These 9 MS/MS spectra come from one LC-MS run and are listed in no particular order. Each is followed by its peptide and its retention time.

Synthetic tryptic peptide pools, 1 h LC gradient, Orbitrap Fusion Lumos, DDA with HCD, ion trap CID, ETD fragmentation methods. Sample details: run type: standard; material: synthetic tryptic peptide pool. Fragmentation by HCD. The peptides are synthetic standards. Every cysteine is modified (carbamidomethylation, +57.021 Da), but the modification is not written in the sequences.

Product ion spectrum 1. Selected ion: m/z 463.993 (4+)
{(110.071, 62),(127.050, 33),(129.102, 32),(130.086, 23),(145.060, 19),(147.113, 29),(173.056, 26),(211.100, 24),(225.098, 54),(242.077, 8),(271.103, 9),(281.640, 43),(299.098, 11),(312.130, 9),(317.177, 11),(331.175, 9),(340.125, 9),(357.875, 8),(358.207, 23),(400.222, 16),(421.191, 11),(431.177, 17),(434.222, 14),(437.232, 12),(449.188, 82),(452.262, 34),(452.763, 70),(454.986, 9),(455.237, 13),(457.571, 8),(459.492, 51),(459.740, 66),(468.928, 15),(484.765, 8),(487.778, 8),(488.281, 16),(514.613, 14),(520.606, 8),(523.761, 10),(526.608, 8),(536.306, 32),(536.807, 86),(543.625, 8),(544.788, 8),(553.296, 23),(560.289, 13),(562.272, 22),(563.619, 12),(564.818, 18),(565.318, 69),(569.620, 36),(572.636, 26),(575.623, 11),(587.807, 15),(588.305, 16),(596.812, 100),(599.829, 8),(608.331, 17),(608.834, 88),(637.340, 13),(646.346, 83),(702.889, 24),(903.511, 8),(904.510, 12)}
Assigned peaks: y(1)+ = 147.113 | y(4)+ = 434.222 | y(8)++ = 484.765 | y(9)++ = 553.296 | y(10)++ = 596.812 | y(11)++ = 646.346 | y(12)++ = 702.889 | y(12)+++ = 468.928 | y(13)+++ = 514.613 | y(14)+++ = 543.625 | y(15)+++ = 572.636 | b(2)+ = 225.098 | b(3)+ = 312.130 | b(4)+ = 449.188 | b(5)+ = 562.272 | b(5)++ = 281.640 | b(6)++ = 331.175 | b(14)+++ = 526.608 | b(15)+++ = 569.620 | y(1)-H2O+ = 129.102 | y(1)-NH3+ = 130.086 | y(9)-NH3++ = 544.788 | y(10)-H2O++ = 587.807 | y(11)-H2O++ = 637.340 | b(4)-H2O+ = 431.177 | a(4)+ = 421.191 | parent-H2O++++ = 459.492 | parent-NH3++++ = 459.740 | Imm-H = 110.071 | y(10)-H2O++ isotope = 588.305
ID: HSSHLVSHQRIHTGEK
Posterior probability: 99%
Recorded at 8.6 min

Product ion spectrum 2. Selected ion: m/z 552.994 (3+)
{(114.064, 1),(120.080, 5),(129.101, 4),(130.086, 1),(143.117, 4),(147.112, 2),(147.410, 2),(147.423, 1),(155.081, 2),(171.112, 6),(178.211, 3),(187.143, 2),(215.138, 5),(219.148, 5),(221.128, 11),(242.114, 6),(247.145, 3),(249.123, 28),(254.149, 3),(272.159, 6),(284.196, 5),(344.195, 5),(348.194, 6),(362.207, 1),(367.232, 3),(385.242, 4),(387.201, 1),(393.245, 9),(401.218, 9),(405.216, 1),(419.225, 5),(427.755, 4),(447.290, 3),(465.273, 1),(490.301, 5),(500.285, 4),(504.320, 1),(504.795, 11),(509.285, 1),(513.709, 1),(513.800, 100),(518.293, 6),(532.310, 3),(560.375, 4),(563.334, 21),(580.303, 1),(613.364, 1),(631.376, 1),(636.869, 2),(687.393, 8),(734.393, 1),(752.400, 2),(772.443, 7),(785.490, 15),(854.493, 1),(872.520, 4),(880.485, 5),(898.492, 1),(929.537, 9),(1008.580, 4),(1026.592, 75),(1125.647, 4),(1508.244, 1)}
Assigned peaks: y(1)+ = 147.112 | y(4)+ = 447.290 | y(5)+ = 560.375 | y(7)+ = 785.490 | y(7)++ = 393.245 | y(9)+ = 929.537 | y(9)++ = 465.273 | y(10)+ = 1026.592 | y(10)++ = 513.800 | y(11)+ = 1125.647 | y(11)++ = 563.334 | y(12)++ = 636.869 | y(13)++ = 687.393 | y(15)++ = 772.443 | b(2)+ = 171.112 | b(3)+ = 284.196 | b(4)+ = 385.242 | b(5)+ = 532.310 | b(6)+ = 631.376 | y(1)-H2O+ = 129.101 | y(1)-NH3+ = 130.086 | y(8)-H2O++ = 427.755 | y(10)-H2O+ = 1008.580 | y(10)-H2O++ = 504.795 | b(4)-H2O+ = 367.232 | b(6)-H2O+ = 613.364 | a(2)+ = 143.117 | a(5)+ = 504.320 | internal PG = 155.081 | internal IT-CO = 187.143 | internal IT = 215.138 | internal FV-CO = 219.148 | internal TF-CO = 221.128 | internal PGS = 242.114 | internal FV = 247.145 | internal TF = 249.123 | internal VPG = 254.149 | internal GIT = 272.159 | internal FVP = 344.195 | internal TFV = 348.194 | internal ITF = 362.207 | internal FVPG = 401.218 | internal GITF = 419.225 | internal PGSPQL = 580.303 | Imm-F = 120.080
ID: LGITFVPGSPQLTAKK
Posterior probability: 99%
Recorded at 38.5 min

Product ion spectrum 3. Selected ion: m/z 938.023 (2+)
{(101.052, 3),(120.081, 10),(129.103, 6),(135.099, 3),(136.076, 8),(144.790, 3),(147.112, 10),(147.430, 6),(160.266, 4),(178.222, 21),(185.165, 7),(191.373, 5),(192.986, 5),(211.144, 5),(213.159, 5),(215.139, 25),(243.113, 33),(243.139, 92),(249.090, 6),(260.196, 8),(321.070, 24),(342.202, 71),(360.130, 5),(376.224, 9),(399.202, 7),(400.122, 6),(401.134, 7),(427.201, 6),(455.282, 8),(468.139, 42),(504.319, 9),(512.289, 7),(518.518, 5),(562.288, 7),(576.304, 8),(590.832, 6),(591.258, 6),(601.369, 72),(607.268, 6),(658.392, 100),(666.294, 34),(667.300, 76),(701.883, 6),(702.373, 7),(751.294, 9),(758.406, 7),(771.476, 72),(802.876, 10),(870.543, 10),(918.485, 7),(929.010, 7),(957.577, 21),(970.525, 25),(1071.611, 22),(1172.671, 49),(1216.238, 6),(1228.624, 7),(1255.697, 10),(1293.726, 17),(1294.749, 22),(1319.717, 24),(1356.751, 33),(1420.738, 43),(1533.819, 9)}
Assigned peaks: y(1)+ = 147.112 | y(2)+ = 260.196 | y(4)+ = 504.319 | y(5)+ = 601.369 | y(6)+ = 658.392 | y(7)+ = 771.476 | y(8)+ = 870.543 | y(9)+ = 957.577 | y(10)+ = 1071.611 | y(11)+ = 1172.671 | y(12)+ = 1319.717 | y(13)+ = 1420.738 | y(14)+ = 1533.819 | b(2)+ = 243.139 | b(3)+ = 342.202 | b(4)+ = 455.282 | y(1)-H2O+ = 129.103 | y(12)-CH4SO+ = 1255.697 | y(13)-CH4SO+ = 1356.751 | y(13)-H2O++ = 701.883 | y(13)-NH3++ = 702.373 | y(14)-H2O++ = 758.406 | a(2)+ = 215.139 | parent-H2O++ = 929.010 | internal VL-CO = 185.165 | internal VL = 213.159 | internal TM(+15.99) = 249.090 | internal GPPF = 399.202 | Imm-F = 120.081
ID: LEVLTM(+15.99)TNSVLGPPFLK
Posterior probability: 99%
Recorded at 54.8 min

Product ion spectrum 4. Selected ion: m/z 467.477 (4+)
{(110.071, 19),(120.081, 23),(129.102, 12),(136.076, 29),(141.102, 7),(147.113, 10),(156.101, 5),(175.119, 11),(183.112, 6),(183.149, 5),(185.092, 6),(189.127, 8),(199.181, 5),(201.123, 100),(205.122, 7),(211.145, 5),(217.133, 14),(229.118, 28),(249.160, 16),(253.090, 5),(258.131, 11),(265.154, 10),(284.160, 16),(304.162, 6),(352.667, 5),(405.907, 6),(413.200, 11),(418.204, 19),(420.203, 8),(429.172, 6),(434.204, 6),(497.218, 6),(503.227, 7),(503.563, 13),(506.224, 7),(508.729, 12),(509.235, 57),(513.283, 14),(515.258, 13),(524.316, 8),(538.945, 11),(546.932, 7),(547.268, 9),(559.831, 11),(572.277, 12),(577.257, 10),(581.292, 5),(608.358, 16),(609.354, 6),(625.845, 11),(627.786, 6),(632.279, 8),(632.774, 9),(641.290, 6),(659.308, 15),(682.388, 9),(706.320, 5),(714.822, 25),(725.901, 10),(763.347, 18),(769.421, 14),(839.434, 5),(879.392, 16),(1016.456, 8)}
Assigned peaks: y(1)+ = 175.119 | y(2)+ = 304.162 | y(3)+ = 418.204 | y(4)+ = 515.258 | y(4)++ = 258.131 | y(5)+ = 572.277 | y(6)+ = 659.308 | y(8)+ = 879.392 | y(9)+ = 1016.456 | y(9)++ = 508.729 | y(10)++ = 577.257 | y(11)++ = 641.290 | y(12)++ = 714.822 | y(13)++ = 763.347 | y(13)+++ = 509.235 | y(14)+++ = 546.932 | b(2)+ = 229.118 | y(11)-H2O++ = 632.279 | y(11)-NH3++ = 632.774 | a(2)+ = 201.123 | internal LP-CO = 183.149 | internal LP = 211.145 | Imm-H = 110.071 | Imm-F = 120.081 | Imm-Y = 136.076 | y(14)+++ isotope = 547.268
ID: DILPFQHHGYSGPNER
Posterior probability: 99%
Recorded at 30.1 min

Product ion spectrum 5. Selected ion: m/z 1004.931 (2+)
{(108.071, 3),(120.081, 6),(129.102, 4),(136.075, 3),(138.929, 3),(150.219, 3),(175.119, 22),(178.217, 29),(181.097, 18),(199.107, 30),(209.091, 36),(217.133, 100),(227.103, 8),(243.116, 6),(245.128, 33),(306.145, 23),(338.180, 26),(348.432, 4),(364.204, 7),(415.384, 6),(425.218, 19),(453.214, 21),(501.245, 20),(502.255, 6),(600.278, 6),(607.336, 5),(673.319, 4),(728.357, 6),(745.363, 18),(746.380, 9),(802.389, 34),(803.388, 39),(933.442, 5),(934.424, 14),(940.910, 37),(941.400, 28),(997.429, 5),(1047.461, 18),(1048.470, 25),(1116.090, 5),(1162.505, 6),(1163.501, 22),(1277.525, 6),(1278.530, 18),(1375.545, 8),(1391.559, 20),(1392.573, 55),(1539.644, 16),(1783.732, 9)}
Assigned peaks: y(1)+ = 175.119 | y(2)+ = 338.180 | y(3)+ = 501.245 | y(5)+ = 745.363 | y(6)+ = 802.389 | y(7)+ = 933.442 | y(8)+ = 1047.461 | y(9)+ = 1162.505 | y(10)+ = 1277.525 | y(11)+ = 1391.559 | b(2)+ = 227.103 | y(5)-NH3+ = 728.357 | b(2)-H2O+ = 209.091 | b(3)-H2O+ = 306.145 | b(4)-H2O+ = 453.214 | b(5)-H2O+ = 600.278 | a(2)+ = 199.107 | Imm-F = 120.081 | Imm-Y = 136.075 | y(3)+ isotope = 502.255
ID: EPPFFNDDNMGPFYYR
Posterior probability: 99%
Recorded at 48.2 min

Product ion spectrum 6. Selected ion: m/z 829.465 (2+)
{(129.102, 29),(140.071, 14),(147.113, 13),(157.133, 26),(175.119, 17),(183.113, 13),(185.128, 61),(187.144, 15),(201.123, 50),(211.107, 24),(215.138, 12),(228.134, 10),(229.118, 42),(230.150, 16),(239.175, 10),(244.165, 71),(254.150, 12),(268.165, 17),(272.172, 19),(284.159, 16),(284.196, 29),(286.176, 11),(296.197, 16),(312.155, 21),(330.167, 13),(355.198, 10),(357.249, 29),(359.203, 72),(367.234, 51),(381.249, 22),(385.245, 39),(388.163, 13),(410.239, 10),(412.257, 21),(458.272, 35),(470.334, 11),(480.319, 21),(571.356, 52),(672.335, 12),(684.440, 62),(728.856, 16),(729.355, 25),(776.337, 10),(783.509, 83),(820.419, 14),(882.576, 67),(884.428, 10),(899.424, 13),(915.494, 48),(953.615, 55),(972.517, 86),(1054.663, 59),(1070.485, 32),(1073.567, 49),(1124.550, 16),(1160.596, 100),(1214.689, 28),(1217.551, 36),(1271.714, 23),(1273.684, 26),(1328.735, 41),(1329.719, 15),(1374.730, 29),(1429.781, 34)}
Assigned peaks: y(1)+ = 147.113 | y(2)+ = 244.165 | y(3)+ = 357.249 | y(4)+ = 470.334 | y(8)+ = 915.494 | y(9)+ = 972.517 | y(10)+ = 1073.567 | y(11)+ = 1160.596 | y(12)+ = 1273.684 | y(13)+ = 1374.730 | b(2)+ = 185.128 | b(3)+ = 284.196 | b(4)+ = 385.245 | y(1)-H2O+ = 129.102 | b(4)-H2O+ = 367.234 | b(5)-H2O+ = 480.319 | a(2)+ = 157.133 | internal PTCSIL = 672.335
ID: ALVTLSTGPTCSILPK
Posterior probability: 99%
Recorded at 42.8 min

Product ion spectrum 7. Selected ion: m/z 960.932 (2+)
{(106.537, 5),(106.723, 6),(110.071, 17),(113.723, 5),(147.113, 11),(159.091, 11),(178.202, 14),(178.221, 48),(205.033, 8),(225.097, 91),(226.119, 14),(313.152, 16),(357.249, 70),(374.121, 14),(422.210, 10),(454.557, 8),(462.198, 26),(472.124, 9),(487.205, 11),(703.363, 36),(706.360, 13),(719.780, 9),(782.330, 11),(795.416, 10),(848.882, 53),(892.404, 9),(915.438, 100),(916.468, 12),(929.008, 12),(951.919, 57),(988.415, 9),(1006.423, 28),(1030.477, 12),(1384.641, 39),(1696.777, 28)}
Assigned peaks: y(1)+ = 147.113 | y(3)+ = 357.249 | y(5)+ = 703.363 | y(7)+ = 915.438 | y(8)+ = 1030.477 | y(11)+ = 1384.641 | y(14)+ = 1696.777 | y(14)++ = 848.882 | y(15)++ = 892.404 | b(2)+ = 225.097 | b(9)+ = 1006.423 | b(9)-H2O+ = 988.415 | parent-H2O++ = 951.919 | internal PQ = 226.119 | internal SPQ = 313.152 | Imm-H = 110.071 | Imm-W = 159.091
ID: HSPQSPQEDPDCWPLK
Posterior probability: 99%
Recorded at 30.3 min

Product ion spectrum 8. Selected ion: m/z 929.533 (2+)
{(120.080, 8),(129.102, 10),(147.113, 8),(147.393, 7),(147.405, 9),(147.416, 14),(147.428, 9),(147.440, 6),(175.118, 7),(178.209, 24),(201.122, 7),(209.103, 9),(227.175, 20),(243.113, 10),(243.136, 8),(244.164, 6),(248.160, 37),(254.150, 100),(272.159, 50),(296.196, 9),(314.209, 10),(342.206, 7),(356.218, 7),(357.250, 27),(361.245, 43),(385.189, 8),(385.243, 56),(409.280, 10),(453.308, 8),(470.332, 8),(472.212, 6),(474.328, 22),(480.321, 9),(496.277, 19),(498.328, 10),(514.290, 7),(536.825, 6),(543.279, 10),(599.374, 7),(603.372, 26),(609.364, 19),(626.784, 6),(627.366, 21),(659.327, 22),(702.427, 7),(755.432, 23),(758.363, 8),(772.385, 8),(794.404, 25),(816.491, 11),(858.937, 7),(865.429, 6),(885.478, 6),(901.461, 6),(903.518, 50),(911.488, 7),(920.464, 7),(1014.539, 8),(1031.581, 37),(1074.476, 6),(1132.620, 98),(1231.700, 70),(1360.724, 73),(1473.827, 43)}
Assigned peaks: y(1)+ = 147.113 | y(2)+ = 248.160 | y(3)+ = 361.245 | y(4)+ = 474.328 | y(5)+ = 603.372 | y(6)+ = 702.427 | y(7)+ = 816.491 | y(8)+ = 903.518 | y(9)+ = 1031.581 | y(10)+ = 1132.620 | y(11)+ = 1231.700 | y(12)+ = 1360.724 | y(13)+ = 1473.827 | b(3)+ = 272.159 | b(4)+ = 385.243 | b(5)+ = 498.328 | b(6)+ = 627.366 | y(1)-H2O+ = 129.102 | y(8)-H2O+ = 885.478 | y(9)-NH3+ = 1014.539 | b(3)-H2O+ = 254.150 | b(5)-H2O+ = 480.321 | b(6)-H2O+ = 609.364 | a(3)+ = 244.164 | a(4)+ = 357.250 | a(5)+ = 470.332 | a(6)+ = 599.374 | internal SL = 201.122 | internal LL = 227.175 | internal LE = 243.136 | internal SLL-H2O = 296.196 | internal SLL = 314.209 | internal LEV = 342.206 | internal LLE = 356.218
ID: ASLLLEVTQSNVEIITK
Posterior probability: 99%
Recorded at 50.8 min

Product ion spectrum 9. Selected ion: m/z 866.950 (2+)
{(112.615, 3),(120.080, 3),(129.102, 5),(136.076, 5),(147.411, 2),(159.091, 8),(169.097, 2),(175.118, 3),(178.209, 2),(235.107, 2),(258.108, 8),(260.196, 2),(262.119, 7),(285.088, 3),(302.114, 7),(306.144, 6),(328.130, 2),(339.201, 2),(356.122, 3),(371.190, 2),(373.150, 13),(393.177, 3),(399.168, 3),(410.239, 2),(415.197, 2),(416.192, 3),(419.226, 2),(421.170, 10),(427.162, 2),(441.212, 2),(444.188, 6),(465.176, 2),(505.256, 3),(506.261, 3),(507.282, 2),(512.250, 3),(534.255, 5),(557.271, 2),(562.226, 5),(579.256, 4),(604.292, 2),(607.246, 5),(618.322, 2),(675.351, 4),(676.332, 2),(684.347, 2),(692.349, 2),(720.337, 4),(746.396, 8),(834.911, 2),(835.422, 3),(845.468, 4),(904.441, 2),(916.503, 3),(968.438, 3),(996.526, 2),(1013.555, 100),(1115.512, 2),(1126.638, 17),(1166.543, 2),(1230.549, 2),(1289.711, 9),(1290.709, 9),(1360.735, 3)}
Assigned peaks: y(1)+ = 175.118 | y(4)+ = 505.256 | y(7)+ = 746.396 | y(8)+ = 845.468 | y(9)+ = 916.503 | y(10)+ = 1013.555 | y(10)++ = 507.282 | y(11)+ = 1126.638 | y(12)+ = 1289.711 | y(13)+ = 1360.735 | b(2)+ = 302.114 | b(3)+ = 373.150 | b(4)+ = 444.188 | b(5)+ = 607.246 | b(6)+ = 720.337 | y(10)-NH3+ = 996.526 | a(4)+ = 416.192 | a(5)+ = 579.256 | a(6)+ = 692.349 | internal PA = 169.097 | internal AY = 235.107 | internal DAA = 258.108 | internal AAY = 306.144 | internal PAVA = 339.201 | internal PAVAA = 410.239 | internal AAYL = 419.226 | internal DAAY = 421.170 | Imm-Y = 136.076 | Imm-W = 159.091 | y(12)+ isotope = 1290.709
ID: WDAAYLPAVAAVCVAR
Posterior probability: 99%
Recorded at 48.1 min